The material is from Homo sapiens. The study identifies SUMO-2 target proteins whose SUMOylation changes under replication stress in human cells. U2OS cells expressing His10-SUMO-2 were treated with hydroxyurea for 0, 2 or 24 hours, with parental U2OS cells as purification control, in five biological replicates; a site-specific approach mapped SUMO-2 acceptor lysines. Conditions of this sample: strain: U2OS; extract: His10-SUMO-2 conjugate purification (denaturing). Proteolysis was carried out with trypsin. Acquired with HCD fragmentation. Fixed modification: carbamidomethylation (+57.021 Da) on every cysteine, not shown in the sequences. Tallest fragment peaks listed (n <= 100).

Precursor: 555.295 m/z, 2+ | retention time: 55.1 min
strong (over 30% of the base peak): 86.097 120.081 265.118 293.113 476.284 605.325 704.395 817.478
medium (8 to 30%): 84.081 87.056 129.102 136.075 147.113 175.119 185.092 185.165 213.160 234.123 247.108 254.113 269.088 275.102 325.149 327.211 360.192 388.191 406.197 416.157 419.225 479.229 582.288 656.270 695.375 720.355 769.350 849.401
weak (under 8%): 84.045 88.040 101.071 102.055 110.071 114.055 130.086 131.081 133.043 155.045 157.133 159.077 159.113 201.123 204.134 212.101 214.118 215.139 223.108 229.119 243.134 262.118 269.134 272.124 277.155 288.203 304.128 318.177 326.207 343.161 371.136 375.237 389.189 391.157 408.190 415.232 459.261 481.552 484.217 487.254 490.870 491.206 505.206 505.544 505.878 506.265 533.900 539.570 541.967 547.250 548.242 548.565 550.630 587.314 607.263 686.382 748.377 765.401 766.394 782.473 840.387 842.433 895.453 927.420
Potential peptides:
  EYLVETSLR 99%
Modifications: none | Explained intensity: 52% | Neutral mass: 1108.575 Da | Residues the ladder does not order: E1-Y2
Matched peaks: 175.119 -> y1 +R | 288.203 -> y2 +L | 375.237 -> y3 +S | 476.284 -> y4 +T | 605.325 -> y5 +E | 704.395 -> y6 +V | 817.478 -> y7 +L | 293.113 -> b2 +EY | 406.197 -> b3 +L | 459.261 -> y4-NH3 | 587.314 -> y5-H2O | 686.382 -> y6-H2O | 275.102 -> b2-H2O | 388.191 -> b3-H2O | 487.254 -> b4-H2O | 102.055 -> a1 | 265.118 -> a2 | 185.165 -> internal LV-CO | 201.123 -> internal SL | 213.160 -> internal LV | 229.119 -> internal VE | 277.155 -> internal YL | 84.045 -> Imm-E-H2O | 86.097 -> Imm-L/I | 136.075 -> Imm-Y